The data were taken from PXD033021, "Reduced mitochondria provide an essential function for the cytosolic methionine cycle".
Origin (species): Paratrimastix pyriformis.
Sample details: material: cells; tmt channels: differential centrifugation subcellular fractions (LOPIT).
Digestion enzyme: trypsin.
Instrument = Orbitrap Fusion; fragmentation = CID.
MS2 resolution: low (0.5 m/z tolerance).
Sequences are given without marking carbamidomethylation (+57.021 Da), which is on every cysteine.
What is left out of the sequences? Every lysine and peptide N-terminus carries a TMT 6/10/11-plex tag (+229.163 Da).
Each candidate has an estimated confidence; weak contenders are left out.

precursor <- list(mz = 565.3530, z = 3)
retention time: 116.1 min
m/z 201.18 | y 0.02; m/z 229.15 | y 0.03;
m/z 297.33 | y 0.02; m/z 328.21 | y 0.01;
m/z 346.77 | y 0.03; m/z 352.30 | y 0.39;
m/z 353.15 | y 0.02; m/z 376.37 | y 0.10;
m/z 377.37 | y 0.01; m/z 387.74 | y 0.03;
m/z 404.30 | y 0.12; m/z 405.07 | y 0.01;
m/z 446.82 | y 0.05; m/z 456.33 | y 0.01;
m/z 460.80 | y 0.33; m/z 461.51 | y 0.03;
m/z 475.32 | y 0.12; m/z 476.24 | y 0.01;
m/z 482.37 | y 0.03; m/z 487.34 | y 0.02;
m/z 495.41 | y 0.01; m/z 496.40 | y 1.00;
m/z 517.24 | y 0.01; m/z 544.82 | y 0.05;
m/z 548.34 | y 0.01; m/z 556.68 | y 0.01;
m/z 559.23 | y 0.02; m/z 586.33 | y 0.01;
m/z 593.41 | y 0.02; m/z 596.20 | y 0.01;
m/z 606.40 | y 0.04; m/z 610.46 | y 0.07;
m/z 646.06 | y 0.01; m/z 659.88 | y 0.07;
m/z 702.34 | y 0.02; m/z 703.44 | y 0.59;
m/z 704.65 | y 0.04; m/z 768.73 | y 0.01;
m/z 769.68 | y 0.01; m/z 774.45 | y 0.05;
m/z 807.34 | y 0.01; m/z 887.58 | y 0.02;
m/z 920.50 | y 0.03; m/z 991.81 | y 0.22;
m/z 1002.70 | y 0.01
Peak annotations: [(376.37, "y1"), (475.32, "y2"), (606.40, "y3"), (703.44, "y4"), (352.30, "y4++"), (774.45, "y5"), (387.74, "y5++"), (887.58, "y6"), (593.41, "b3"), (297.33, "b3++"), (346.77, "b4++"), (404.30, "b5++"), (920.50, "b6"), (460.80, "b6++"), (991.81, "b7"), (496.40, "b7++"), (544.82, "b8++"), (610.46, "b9++"), (659.88, "b10++"), (377.37, "y1 isotope"), (476.24, "y2 isotope")]
Sequence: LLHVDLAPMVK [very high]
Mods: only the fixed ones
Calculated mass: 1693.0366 Da
Precursor mass error: +0.3 ppm
Cleavages seen: 8 of 10
From protein: Replication factor C subunit 5 (PAPYR_3761, A0ABQ8ULH6)
Organism: Paratrimastix pyriformis